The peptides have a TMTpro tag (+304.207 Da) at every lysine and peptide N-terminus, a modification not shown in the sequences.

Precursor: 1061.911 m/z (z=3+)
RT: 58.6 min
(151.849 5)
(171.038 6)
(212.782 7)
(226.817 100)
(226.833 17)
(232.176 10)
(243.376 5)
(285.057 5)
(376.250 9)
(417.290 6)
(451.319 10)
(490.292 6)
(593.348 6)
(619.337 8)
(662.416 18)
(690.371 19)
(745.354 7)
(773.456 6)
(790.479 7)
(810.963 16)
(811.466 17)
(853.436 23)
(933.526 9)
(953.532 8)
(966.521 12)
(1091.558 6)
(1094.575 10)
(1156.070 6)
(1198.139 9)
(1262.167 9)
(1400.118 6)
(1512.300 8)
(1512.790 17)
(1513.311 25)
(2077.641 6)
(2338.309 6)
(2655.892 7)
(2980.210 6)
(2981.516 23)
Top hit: ANEAYLQGQLGNPKGEDQPNK
How sure: high, 99%
Elemental formula: C120[13C]21H226N32[15N]6O44
Matched intensity: 34%
Backbone bonds with an ion: 12 of 20
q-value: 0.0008
Order not shown by the fragments: G8-N12, P13-K14, G15-D17, P19-N20
Fragment ions: 451.319 is y1 | 662.416 is y3 | 790.479 is y4 | 1091.558 is y7 | 810.963 is y9 2+ | 376.250 is b1 | 490.292 is b2 | 619.337 is b3 | 690.371 is b4 | 853.436 is b5 | 966.521 is b6 | 1094.575 is b7 | 773.456 is y4-NH3 | 811.466 is y9 2+ isotope

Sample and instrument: The peptides result from digestion with trypsin. Instrument of acquisition: Orbitrap Fusion Lumos.